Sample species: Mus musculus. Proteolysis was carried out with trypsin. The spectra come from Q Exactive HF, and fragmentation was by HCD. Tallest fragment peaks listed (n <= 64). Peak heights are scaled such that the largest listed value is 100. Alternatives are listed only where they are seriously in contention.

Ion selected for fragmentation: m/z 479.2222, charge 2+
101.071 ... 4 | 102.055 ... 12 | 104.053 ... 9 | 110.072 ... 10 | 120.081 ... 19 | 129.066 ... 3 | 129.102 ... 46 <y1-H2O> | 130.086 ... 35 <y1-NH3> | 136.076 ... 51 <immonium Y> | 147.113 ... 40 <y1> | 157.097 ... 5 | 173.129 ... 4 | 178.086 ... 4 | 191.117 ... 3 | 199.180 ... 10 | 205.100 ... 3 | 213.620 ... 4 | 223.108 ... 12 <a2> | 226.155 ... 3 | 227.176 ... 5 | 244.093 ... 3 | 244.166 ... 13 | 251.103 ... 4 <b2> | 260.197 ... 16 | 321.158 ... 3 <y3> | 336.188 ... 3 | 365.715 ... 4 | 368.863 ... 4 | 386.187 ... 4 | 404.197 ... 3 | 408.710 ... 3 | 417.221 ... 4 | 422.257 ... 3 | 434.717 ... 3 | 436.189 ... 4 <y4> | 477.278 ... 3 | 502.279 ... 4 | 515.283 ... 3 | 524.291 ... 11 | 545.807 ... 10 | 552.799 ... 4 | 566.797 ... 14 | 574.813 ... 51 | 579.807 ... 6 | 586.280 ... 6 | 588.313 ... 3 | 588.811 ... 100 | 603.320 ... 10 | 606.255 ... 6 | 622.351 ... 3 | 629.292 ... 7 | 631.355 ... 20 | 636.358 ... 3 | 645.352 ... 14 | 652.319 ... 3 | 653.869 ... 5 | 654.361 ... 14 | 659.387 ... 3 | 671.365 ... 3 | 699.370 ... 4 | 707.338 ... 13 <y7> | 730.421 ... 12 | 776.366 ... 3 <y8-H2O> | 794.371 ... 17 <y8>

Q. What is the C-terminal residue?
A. The residue is lysine (K).

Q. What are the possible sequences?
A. YSGTLDCAK
Assignment confidence: firm
Other candidates: nothing close